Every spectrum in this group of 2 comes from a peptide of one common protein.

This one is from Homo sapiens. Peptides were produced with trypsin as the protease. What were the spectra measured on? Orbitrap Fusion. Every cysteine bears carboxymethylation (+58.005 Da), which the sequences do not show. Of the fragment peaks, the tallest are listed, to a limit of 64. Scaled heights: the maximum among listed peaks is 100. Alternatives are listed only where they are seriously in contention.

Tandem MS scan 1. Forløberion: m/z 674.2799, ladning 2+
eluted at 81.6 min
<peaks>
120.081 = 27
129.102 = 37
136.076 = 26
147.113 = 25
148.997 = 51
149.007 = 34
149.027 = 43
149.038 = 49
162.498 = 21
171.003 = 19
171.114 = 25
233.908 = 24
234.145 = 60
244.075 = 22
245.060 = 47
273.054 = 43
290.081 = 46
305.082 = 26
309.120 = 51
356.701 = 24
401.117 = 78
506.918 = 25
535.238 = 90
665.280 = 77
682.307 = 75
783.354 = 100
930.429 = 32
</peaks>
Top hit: QCQFTFGEDSK
Match confidence: very high
Peak labels: y7 at 783.354, y5 at 535.238, b3-NH3 at 401.117, precursor-H2O 2+ at 665.280, y6 at 682.307, y2 at 234.145, b2 at 290.081, b2-NH3 at 273.054, y1-H2O at 129.102, y8 at 930.429, immonium F at 120.081, y1 at 147.113

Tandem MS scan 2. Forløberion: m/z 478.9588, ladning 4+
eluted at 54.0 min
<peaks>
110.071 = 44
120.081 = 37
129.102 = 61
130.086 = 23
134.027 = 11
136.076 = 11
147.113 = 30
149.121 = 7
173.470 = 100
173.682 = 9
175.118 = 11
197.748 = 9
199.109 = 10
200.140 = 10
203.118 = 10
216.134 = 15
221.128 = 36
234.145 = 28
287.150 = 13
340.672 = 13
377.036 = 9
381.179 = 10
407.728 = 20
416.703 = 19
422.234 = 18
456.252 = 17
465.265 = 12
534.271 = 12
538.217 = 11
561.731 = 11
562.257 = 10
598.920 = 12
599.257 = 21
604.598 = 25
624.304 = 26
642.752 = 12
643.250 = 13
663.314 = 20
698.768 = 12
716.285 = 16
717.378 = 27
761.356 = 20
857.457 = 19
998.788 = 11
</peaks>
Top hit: TFREEQCEAHNEFSK
Match confidence: very high
Peak labels: y1-H2O at 129.102, immonium H at 110.071, immonium F at 120.081, a2 at 221.128, y1 at 147.113, y2 at 234.145, y5 at 624.304, y14 3+ at 604.598, y1-NH3 at 130.086, y6 at 761.356, b5 at 663.314, y7 2+ at 416.703, y2-H2O at 216.134, b4 at 534.271, y9 2+ at 561.731, b3 2+ at 203.118, y6 2+ at 381.179

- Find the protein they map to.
  A disintegrin and metalloproteinase with thrombospondin motifs 1 (ADAMTS1, Q9UHI8).

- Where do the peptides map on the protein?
  QCQFTFGEDSK (487-497), TFREEQCEAHNEFSK (620-634).

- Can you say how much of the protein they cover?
  Covered residues: 26/967 (3%).